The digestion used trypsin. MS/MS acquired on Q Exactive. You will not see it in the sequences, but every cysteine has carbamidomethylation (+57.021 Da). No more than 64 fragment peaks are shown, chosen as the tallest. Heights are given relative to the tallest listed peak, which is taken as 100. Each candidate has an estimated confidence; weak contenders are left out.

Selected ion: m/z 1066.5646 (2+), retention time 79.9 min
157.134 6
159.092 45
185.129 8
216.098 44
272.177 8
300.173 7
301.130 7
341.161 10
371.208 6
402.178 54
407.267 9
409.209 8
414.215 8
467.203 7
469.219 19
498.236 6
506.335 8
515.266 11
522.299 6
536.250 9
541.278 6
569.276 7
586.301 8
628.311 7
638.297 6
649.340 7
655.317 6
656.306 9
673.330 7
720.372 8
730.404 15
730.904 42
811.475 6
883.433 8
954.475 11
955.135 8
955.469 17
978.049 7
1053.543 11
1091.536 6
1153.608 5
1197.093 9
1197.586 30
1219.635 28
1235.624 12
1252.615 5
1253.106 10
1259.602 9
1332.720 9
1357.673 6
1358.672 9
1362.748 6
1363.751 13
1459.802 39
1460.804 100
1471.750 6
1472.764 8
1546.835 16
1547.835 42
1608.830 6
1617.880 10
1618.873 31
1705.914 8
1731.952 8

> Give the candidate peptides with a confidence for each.
TNWLASPPLVVAYALSGNMK
ID confidence: confident

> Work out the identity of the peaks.
159.092,immonium W
216.098,b2
371.208,int WLA
402.178,b3
407.267,int PPLV
414.215,int NWL
498.236,b4-NH3
506.335,int PPLVV
515.266,b4
536.250,y5
569.276,b5-NH3
586.301,b5
649.340,y6
655.317,b6-H2O
656.306,b6-NH3
673.330,b6
720.372,y7
730.404,y14++
883.433,y8
954.475,y9
1053.543,y10
1362.748,y13
1459.802,y14
1546.835,y15
1617.880,y16

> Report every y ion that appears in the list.
y5, y6, y7, y8, y9, y10, y13, y14, y15 and y16.

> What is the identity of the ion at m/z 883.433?
m/z 883.433 corresponds to y8, i.e. the last 8 residues (YALSGNMK), charge 1+.

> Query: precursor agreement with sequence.
Calculated m/z 1066.5641 implies an error of +0.5 ppm.